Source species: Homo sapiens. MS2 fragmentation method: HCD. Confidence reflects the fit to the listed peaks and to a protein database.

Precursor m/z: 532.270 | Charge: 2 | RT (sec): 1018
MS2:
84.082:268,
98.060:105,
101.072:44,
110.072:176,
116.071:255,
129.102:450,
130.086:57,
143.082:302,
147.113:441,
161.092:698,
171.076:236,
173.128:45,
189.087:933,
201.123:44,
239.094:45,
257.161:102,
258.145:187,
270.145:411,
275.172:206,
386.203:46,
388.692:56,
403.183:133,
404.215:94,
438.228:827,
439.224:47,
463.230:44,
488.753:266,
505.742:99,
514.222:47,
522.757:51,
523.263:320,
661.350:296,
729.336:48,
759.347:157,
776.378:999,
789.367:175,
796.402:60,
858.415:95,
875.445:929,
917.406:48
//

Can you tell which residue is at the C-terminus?
Lysine (K)

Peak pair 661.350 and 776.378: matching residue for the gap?
A gap of 115.028 fits aspartate (D), residue mass 115.027.

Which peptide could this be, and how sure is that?
STVDEKEQK [0.99]

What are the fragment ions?
y1 = 147.113, y2 = 275.172, y3 = 404.215, y5 = 661.350, y6 = 776.378, y6(2+) = 388.692, y7 = 875.445, y7(2+) = 438.228, y8(2+) = 488.753, b2 = 189.087, b4 = 403.183, b7 = 789.367, y1-18 = 129.102, y1-17 = 130.086, y2-18 = 257.161, y2-17 = 258.145, y3-18 = 386.203, y6-17 = 759.347, y7-17 = 858.415, b2-18 = 171.076, b3-18 = 270.145, b5-18 = 514.222, a2 = 161.092, precursor-18(2+) = 523.263, internal TV-28 = 173.128, internal TV = 201.123, Imm-K-17 = 84.082, Imm-Q = 101.072

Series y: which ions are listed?
y1, y2, y3, y5, y6, y7 and y8.

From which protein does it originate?
Dual specificity mitogen-activated protein kinase kinase 4 (MAP2K4, P45985), residues 135 to 143.

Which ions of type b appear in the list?
b2, b4 and b7.

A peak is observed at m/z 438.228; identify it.
m/z 438.228: y7(2+), the last 7 residues (VDEKEQK), charge 2+.